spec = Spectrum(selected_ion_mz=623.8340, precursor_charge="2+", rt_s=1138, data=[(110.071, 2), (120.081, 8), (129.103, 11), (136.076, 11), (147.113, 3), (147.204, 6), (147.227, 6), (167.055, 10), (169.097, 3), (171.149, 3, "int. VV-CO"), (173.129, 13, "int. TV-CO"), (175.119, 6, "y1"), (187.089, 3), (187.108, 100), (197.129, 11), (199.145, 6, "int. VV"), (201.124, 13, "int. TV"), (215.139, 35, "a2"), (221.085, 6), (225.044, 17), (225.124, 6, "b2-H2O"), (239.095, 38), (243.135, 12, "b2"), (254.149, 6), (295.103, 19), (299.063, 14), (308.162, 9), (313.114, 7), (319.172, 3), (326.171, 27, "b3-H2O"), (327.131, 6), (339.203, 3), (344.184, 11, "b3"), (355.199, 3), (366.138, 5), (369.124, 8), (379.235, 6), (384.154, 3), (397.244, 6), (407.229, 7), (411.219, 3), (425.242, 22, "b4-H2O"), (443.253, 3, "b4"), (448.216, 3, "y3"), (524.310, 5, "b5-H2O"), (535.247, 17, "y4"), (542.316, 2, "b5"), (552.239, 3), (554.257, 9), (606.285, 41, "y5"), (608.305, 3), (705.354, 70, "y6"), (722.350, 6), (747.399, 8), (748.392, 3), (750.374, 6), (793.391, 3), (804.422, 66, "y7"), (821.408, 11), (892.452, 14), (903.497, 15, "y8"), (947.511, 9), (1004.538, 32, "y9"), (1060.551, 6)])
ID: EITVVVASE[Carbamidomethyl]SR (uncertain, 60%)
Measured neutral mass: 1245.653 Da

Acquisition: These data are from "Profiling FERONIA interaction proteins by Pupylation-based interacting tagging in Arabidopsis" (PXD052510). The specimen is from Arabidopsis thaliana. Sample details: strain: Col-0; extract: anti-FLAG immunoprecipitation of pupylated proteins. Enzyme used for proteolysis: trypsin. Recorded with HCD fragmentation (instrument: Orbitrap Fusion Lumos).